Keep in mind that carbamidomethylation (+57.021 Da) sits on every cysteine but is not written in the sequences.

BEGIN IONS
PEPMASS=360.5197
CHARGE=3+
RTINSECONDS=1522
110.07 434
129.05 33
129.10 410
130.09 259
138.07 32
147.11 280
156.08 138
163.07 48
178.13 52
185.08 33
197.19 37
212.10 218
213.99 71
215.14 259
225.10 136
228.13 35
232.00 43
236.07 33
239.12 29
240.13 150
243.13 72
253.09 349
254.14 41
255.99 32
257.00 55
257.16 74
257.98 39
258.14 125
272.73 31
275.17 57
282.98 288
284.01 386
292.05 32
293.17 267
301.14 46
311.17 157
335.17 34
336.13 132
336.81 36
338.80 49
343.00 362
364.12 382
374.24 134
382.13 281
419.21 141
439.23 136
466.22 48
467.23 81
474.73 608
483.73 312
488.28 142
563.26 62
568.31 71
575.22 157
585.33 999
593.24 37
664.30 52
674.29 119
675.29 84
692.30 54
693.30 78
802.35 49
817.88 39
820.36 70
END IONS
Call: LEDHPNVQK
Confidence: firm, 99%
Modified residues: none
Error: -3.2 ppm
Protein: von Hippel-Lindau disease tumor suppressor (VHL, P40337)
Neutral mass: 1078.537 Da
Stretches of unproven order: D3-H4
Fragment annotation:
- y1, 147.11
- y2, 275.17
- y3, 374.24
- y4, 488.28
- y5, 585.33
- y5^2, 293.17
- y7^2, 419.21
- y8^2, 483.73
- b2, 243.13
- b8^2, 467.23
- y1-H2O, 129.10
- y1-NH3, 130.09
- y2-H2O, 257.16
- y2-NH3, 258.14
- y5-NH3, 568.31
- y8-H2O^2, 474.73
- a2, 215.14
- int PN, 212.10
- int DH-CO, 225.10
- int VQ, 228.13
- int DH, 253.09
- int PNV, 311.17
- int EDH-H2O, 364.12
- int EDH, 382.13
- int PNVQ, 439.23
- Imm-H, 110.07

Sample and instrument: The biological source of the sample is Homo sapiens. Precursors were fragmented using HCD.